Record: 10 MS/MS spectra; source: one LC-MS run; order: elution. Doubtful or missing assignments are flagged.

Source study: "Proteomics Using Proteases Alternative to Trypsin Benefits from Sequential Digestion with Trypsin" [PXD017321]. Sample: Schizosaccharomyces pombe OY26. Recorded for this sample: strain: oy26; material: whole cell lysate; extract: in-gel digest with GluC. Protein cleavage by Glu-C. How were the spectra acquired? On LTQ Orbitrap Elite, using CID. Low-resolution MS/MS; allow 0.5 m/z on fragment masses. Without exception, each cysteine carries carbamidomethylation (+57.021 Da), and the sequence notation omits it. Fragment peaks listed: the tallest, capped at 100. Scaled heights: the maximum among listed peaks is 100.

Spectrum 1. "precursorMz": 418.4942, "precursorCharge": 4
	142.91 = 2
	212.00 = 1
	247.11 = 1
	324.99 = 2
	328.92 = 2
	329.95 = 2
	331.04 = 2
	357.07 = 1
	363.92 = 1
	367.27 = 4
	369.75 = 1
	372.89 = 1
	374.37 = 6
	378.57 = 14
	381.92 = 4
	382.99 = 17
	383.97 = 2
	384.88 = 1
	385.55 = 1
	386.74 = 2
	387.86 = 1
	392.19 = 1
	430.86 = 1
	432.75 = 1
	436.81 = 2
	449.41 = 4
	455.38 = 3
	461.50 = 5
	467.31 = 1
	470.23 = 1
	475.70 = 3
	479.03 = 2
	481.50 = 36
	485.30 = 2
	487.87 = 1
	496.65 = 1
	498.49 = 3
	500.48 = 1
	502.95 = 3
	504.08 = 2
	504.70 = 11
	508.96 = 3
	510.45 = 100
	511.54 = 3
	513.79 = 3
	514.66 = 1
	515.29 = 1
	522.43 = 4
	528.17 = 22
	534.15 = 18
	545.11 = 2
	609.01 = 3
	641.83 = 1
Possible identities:
1. AASPKKNNTKKQKVE: confident
Molecular formula: C71H127N23O23 | Monoisotopic mass: 1669.9475 Da | Taxon: Schizosaccharomyces pombe | Order not shown by the fragments: P4-K5, K6-E15
Ions assigned: b5+ 455.38; y12+++ 481.50; y13-H2O+++ or y13-NH3+++ 504.70; y13+++ 510.45; y14-H2O+++ 528.17; y14+++ 534.15; y10++ 609.01

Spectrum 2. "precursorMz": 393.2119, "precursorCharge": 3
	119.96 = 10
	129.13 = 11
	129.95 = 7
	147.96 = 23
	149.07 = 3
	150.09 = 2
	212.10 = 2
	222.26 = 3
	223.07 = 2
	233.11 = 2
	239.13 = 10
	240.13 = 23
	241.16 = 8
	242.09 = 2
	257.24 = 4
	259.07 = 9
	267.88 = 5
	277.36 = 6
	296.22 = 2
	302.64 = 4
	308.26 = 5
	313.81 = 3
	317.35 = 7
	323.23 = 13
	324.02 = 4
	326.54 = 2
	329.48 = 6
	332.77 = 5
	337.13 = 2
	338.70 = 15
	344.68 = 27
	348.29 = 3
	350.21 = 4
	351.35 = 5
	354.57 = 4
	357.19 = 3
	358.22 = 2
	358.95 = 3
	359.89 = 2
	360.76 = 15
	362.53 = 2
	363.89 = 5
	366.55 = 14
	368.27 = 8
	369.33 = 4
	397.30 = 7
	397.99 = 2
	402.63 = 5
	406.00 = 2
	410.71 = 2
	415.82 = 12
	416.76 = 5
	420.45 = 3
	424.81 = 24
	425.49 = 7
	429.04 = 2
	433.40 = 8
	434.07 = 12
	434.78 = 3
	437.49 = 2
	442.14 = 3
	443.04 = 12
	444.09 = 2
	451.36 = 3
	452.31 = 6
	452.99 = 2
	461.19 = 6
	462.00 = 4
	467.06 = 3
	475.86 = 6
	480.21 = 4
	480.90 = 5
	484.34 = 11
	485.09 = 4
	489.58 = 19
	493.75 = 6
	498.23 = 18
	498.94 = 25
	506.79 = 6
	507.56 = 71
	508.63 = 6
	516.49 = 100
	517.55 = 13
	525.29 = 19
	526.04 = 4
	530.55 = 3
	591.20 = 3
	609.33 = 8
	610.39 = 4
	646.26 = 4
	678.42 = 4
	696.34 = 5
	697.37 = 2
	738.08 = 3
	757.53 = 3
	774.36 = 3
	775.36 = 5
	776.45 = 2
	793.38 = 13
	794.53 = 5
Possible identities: no confident match

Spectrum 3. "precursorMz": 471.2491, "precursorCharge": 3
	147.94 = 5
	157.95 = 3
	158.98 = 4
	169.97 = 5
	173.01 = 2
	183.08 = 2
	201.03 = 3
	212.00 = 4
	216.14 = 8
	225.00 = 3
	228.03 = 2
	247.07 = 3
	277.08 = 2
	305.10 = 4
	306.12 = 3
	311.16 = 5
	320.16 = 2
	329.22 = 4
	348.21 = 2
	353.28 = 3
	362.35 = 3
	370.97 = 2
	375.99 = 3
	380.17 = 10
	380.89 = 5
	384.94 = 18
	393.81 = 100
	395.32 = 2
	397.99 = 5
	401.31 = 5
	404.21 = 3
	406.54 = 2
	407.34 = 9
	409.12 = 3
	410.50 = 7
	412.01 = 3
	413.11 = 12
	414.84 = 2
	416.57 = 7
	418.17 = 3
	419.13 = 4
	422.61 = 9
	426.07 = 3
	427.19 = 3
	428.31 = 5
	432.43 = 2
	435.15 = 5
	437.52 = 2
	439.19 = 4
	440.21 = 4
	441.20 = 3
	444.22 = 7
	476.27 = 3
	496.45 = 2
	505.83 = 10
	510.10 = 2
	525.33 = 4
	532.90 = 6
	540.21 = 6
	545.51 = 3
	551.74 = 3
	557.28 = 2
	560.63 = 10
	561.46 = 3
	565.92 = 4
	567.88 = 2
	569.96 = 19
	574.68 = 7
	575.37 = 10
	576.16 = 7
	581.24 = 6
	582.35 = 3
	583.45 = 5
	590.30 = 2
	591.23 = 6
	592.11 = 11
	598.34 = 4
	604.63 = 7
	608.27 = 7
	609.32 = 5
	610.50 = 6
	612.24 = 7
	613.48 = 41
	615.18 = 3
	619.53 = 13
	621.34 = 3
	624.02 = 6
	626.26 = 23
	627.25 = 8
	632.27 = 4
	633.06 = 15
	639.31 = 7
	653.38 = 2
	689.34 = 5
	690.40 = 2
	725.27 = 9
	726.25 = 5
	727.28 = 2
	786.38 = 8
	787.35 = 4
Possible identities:
1. WSKSHPNVKTVE: confident
Molecular formula: C63H98N18O19 | Monoisotopic mass: 1410.7256 Da | Taxon: Schizosaccharomyces pombe | Order not shown by the fragments: S4-H5
Ions assigned: y1+ 147.94; y2+ 247.07; y3+ 348.21; y7++ 393.81; b11+++ 422.61; y4+ 476.27; y9++ 505.83; y10++ 569.96; y5+ 575.37; y11++ 613.48; b5+ 626.26; b5+ isotope 627.25; b11++ 633.06; y6+ 689.34; y6+ isotope 690.40; y7+ 786.38; y7+ isotope 787.35

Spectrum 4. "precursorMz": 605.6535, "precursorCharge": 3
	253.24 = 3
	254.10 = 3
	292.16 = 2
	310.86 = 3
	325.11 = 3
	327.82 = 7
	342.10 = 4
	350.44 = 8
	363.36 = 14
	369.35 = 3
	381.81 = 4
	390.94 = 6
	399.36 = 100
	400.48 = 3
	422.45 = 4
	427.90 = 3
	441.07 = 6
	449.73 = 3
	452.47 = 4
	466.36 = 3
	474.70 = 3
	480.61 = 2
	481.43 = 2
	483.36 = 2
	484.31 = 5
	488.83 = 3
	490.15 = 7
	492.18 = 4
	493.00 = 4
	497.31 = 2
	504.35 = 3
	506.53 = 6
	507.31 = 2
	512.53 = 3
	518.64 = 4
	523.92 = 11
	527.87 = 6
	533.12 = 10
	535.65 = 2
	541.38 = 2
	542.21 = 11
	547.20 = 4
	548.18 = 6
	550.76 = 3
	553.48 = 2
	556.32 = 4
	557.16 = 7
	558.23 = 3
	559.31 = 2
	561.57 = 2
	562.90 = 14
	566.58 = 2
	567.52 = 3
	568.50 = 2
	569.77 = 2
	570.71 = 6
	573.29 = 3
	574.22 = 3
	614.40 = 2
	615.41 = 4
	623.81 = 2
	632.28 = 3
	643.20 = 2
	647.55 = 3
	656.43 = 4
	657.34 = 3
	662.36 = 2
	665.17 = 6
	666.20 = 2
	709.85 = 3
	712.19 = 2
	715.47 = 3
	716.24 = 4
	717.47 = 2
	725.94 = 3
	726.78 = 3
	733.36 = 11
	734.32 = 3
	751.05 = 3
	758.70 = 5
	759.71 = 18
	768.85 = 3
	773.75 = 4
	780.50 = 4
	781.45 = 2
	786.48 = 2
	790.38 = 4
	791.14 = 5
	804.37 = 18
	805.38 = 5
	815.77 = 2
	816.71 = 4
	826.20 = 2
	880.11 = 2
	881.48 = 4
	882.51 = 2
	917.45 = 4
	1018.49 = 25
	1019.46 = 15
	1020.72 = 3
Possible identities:
1. LRRGQADTLATQREAE: confident
Molecular formula: C73H127N27O27 | Monoisotopic mass: 1813.9395 Da | Taxon: Schizosaccharomyces pombe | Order not shown by the fragments: L1-G4, Q5-D7, Q12-E16
Ions assigned: b7++ 399.36; b4+ 483.36; b14+++ or b10-H2O++ 533.12; b10++ 542.21; y5+ 632.28; y6+ 733.36; y6+ isotope 734.32; y7+ 804.37; y7+ isotope 805.38; y8+ 917.45; y9+ 1018.49; y9+ isotope 1019.46

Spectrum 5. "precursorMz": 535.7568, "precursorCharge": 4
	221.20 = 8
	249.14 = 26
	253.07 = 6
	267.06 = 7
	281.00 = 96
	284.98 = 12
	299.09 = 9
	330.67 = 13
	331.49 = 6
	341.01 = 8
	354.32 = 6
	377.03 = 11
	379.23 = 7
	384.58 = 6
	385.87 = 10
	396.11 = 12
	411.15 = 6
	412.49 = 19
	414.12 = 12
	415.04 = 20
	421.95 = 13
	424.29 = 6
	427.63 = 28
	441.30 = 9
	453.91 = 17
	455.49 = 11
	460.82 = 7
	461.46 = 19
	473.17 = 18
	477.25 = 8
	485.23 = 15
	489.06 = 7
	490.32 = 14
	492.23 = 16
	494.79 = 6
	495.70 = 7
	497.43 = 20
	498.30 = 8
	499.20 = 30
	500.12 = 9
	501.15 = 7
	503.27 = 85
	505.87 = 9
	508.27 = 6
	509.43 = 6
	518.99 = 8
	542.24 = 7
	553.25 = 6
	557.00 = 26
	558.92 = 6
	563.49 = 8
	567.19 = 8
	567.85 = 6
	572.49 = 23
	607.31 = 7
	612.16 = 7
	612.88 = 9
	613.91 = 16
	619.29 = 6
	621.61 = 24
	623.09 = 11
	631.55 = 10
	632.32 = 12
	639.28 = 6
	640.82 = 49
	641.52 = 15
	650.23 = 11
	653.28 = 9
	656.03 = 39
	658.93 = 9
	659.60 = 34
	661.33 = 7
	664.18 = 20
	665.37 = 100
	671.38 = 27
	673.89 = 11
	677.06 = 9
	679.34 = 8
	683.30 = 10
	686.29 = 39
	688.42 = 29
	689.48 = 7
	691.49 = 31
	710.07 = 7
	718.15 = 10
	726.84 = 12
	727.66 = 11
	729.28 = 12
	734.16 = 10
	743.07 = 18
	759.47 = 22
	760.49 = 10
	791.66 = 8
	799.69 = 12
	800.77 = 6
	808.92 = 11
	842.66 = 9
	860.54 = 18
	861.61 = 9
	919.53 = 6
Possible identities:
1. AARILYATHDEENNKEHE: confident
Molecular formula: C90H138N28O33 | Monoisotopic mass: 2138.9981 Da | Taxon: Schizosaccharomyces pombe | Order not shown by the fragments: A1-Y6, E16-H17
Ions assigned: y6++ 385.87; y3+ 414.12; b9++ 499.20; y4+ 542.24; b10++ 557.00; y9++ 572.49; b11++ 621.61; y5-NH3+ 639.28; y10++ 640.82; b17+++ 665.37; b6-NH3+ 671.38; b12++ 686.29; b6+ 688.42; b6+ isotope 689.48; y11++ 691.49; y12++ 726.84; b13++ 743.07; b7+ 759.47; b7+ isotope 760.49; b8+ 860.54; b8+ isotope 861.61

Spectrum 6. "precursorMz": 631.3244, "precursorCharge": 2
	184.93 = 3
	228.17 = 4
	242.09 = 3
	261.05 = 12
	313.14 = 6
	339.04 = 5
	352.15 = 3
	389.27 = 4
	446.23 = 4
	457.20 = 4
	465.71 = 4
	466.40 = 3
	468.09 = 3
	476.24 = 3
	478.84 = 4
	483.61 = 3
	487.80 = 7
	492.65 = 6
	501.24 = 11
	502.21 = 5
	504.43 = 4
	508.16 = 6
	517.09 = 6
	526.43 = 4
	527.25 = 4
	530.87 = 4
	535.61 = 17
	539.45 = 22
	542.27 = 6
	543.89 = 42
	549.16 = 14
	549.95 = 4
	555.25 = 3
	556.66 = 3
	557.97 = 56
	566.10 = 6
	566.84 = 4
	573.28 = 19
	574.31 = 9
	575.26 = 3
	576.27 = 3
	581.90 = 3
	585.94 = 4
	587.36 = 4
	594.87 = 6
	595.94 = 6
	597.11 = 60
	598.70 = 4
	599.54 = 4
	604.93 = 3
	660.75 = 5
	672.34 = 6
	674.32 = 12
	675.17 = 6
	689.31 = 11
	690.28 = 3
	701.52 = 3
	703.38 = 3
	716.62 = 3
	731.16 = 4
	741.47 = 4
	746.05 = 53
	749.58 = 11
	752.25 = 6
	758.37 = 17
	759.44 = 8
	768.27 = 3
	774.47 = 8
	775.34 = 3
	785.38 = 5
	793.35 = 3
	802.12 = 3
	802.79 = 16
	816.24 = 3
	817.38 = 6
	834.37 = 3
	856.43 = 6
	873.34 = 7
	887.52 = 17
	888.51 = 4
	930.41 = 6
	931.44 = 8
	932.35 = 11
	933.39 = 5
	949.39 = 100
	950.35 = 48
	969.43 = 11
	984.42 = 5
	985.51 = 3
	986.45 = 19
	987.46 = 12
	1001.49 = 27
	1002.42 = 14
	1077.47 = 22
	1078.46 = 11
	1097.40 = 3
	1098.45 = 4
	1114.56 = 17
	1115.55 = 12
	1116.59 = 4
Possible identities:
1. ALKPYGQENLE: confident
Molecular formula: C56H88N14O19 | Monoisotopic mass: 1260.6350 Da | Taxon: Schizosaccharomyces pombe | Order not shown by the fragments: A1-L2, P4-Y5, G6-Q7
Ions assigned: y2+ 261.05; b3+ 313.14; b9++ 501.24; y9++ 539.45; b5-H2O+ 555.25; b10++ 557.97; b5+ 573.28; b5+ isotope 574.31; y6+ 689.31; y6+ isotope 690.28; b7+ 758.37; b7+ isotope 759.44; y7-H2O+ 834.37; b8+ 887.52; b8+ isotope 888.51; y8-H2O+ 931.44; y8-NH3+ 932.35; y8-NH3+ isotope 933.39; y8+ 949.39; y8+ isotope 950.35; b9-NH3+ 984.42; b9-NH3+ isotope 985.51; b9+ 1001.49; b9+ isotope 1002.42; y9+ 1077.47; y9+ isotope 1078.46; b10+ 1114.56; b10+ isotope 1115.55

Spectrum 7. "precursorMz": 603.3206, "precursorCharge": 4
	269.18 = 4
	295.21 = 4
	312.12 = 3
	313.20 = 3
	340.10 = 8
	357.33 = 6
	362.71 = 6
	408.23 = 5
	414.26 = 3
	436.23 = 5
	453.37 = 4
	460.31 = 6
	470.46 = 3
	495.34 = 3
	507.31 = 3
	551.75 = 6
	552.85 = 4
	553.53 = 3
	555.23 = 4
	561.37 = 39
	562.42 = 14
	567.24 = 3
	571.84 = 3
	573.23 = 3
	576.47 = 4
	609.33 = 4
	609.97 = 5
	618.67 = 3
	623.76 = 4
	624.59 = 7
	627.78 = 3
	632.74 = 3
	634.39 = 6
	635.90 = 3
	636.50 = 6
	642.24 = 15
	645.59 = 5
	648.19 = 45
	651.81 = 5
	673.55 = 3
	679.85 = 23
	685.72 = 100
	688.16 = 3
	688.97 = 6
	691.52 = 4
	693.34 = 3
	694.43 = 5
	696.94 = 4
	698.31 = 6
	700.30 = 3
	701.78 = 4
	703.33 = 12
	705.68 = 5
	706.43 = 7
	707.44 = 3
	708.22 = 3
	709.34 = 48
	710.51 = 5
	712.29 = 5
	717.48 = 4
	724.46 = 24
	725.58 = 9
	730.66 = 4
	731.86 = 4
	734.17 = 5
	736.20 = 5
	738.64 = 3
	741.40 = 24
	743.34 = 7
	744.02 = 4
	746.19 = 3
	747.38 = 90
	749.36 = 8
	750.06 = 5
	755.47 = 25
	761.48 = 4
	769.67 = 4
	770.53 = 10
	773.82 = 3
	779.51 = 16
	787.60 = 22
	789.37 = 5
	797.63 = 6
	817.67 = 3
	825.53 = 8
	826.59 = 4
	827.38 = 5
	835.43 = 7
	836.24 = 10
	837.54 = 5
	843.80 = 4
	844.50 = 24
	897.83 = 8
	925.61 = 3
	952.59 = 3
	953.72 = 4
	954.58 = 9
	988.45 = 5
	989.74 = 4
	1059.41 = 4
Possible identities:
1. GNNAIAAKDYQKALDLYTKAIE: confident
Molecular formula: C107H172N28O35 | Monoisotopic mass: 2409.2540 Da | Taxon: Schizosaccharomyces pombe | Order not shown by the fragments: G1-N2, I5-K8, D9-L14, K19-I21
Ions assigned: y4+ 460.31; y5+ 561.37; y5+ isotope 562.42; y18+++ 685.72; y19+++ 709.34; y6+ 724.46; y6+ isotope 725.58; y20-H2O+++ or y20-NH3+++ 741.40; y20+++ 747.38; b21+++ 755.47; b15++ 787.60; y14++ 836.24; y8+ 952.59

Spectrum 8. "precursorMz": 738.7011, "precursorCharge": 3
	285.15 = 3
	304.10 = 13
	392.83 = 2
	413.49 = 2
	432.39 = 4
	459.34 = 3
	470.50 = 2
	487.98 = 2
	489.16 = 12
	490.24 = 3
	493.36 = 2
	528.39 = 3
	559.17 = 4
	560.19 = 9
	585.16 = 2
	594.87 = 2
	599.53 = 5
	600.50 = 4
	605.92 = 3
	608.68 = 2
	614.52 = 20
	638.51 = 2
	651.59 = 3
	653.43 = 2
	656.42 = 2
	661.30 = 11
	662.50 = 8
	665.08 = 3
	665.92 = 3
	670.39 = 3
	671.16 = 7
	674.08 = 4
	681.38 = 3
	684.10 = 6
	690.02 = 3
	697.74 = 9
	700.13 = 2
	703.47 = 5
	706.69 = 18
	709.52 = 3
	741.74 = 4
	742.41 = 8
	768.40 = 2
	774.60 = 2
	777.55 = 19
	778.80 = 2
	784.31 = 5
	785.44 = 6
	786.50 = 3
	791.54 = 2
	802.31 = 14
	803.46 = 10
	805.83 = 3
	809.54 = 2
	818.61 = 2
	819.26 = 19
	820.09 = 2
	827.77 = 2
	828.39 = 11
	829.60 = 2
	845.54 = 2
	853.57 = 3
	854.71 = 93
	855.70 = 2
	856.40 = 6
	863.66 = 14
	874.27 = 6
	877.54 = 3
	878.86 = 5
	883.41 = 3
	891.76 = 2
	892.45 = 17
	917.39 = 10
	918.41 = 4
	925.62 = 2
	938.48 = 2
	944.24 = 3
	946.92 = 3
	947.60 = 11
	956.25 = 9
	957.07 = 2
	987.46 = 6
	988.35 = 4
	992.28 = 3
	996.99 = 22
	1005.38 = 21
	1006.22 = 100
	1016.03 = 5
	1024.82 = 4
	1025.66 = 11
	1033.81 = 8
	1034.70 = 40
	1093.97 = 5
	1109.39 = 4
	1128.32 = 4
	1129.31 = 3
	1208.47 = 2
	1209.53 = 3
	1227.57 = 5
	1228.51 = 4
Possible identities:
1. ITDSAAGSVDPNVLAAATAGQVGE: fairly confident
Molecular formula: C92H152N26O37 | Monoisotopic mass: 2213.0812 Da | Taxon: Schizosaccharomyces pombe | Order not shown by the fragments: I1-A6, G7-V9, P11-V13, L14-A15, G20-Q21, G23-E24
Ions assigned: y3+ 304.10; y5+ 489.16; y5+ isotope 490.24; b6+ 559.17; y6+ 560.19; b13++ 614.52; y7+ 661.30; b15++ 706.69; b17++ 777.55; b9-H2O+ 784.31; b9+ 802.31; b18++ 828.39; b19-H2O++ 854.71; y10-H2O+ 856.40; b19++ 863.66; b10+ 917.39; b10+ isotope 918.41; b21++ 956.25; y11+ 987.46; y11+ isotope 988.35; b22-H2O++ or b22-NH3++ 996.99; b22++ 1005.38; b13-H2O+ 1209.53; b13+ 1227.57; b13+ isotope 1228.51

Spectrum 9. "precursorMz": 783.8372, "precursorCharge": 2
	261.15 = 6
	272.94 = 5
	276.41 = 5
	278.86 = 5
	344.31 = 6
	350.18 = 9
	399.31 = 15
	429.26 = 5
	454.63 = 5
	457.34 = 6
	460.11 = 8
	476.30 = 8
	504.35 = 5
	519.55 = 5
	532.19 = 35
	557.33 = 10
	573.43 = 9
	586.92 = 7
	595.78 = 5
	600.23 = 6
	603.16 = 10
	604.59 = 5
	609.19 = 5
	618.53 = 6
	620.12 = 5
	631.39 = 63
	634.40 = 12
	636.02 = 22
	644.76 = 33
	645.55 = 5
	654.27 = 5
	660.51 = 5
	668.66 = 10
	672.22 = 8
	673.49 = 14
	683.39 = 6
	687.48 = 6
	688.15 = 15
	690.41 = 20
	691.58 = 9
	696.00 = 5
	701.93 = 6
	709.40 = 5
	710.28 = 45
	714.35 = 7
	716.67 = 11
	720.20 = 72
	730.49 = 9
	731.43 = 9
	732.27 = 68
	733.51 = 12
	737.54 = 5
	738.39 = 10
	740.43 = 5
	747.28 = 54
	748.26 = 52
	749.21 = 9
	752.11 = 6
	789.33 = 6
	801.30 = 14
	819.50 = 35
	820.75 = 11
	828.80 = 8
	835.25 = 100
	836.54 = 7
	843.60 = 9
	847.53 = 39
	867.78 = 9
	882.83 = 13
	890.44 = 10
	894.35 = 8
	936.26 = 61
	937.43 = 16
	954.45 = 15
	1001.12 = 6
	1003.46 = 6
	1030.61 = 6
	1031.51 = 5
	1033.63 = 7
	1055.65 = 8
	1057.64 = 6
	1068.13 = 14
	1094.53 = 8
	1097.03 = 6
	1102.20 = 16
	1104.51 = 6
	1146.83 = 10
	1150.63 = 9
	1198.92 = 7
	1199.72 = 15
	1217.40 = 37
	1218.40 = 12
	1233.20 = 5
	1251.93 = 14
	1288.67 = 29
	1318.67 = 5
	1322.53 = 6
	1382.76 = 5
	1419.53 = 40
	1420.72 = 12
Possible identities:
1. [Acetyl]-AAMTDVTDPSSVAME: confident
Molecular formula: C63H103N15O27S2 | Monoisotopic mass: 1565.6589 Da | Taxon: Schizosaccharomyces pombe | Order not shown by the fragments: A1-T4, P9-V12
Ions assigned: y2-H2O+ 261.15; y2+ 278.86; y3+ 350.18; b4-H2O+ 399.31; b5+ 532.19; a6+ 603.16; b6+ 631.39; b7-H2O+ 714.35; y7+ 720.20; b7+ 732.27; y8+ 835.25; b8+ 847.53; y9+ 936.26; y9+ isotope 937.43; y11+ 1150.63; b12+ 1217.40; b12+ isotope 1218.40; b13+ 1288.67; b14+ 1419.53; b14+ isotope 1420.72

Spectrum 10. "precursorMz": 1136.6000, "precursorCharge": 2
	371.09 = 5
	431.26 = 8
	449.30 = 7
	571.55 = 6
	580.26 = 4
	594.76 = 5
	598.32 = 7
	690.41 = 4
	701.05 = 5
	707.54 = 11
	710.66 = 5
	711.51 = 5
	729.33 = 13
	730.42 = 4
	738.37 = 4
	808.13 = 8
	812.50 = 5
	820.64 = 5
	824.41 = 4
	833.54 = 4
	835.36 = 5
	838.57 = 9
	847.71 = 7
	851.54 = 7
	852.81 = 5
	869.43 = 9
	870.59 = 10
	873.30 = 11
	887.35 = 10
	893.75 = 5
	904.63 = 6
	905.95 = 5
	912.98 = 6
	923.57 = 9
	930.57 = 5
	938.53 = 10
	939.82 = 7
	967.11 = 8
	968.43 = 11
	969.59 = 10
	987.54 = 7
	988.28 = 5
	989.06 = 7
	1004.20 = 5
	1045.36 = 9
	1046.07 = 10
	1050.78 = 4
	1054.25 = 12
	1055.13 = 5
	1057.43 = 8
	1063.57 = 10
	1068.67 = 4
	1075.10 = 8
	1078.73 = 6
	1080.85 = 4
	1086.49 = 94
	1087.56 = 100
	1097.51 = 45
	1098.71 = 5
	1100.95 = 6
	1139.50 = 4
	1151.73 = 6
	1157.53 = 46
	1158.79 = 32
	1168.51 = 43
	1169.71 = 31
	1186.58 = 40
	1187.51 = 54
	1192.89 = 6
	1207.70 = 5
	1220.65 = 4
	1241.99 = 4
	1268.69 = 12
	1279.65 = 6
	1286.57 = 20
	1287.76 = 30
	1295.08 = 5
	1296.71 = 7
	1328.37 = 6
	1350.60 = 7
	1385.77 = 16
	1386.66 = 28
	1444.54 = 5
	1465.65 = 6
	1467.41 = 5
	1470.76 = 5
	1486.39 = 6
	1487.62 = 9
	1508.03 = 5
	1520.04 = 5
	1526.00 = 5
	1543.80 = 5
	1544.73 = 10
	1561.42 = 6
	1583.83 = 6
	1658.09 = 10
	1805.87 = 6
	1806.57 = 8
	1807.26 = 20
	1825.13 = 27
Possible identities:
1. SLSQSLLGTVEAPAEVGAISLTE: fairly confident
Molecular formula: C98H166N24O37 | Monoisotopic mass: 2271.1846 Da | Taxon: Schizosaccharomyces pombe | Order not shown by the fragments: S1-L7, G8-T9, P13-V16, G17-I19, S20-E23
Ions assigned: y4+ 449.30; b6-H2O+ 598.32; y7+ 690.41; b7+ 729.33; b7+ isotope 730.42; b9-H2O+ 869.43; b9+ 887.35; b10-H2O+ 968.43; y11+ 1086.49; a11+ 1087.56; b11-H2O+ 1097.51; y12-H2O+ 1139.50; y12+ 1157.53; b12-H2O+ 1168.51; b12-H2O+ isotope 1169.71; b12+ 1186.58; y13+ 1286.57; y14+ 1385.77; b15-H2O+ 1465.65; y16+ 1543.80; b19-H2O+ 1805.87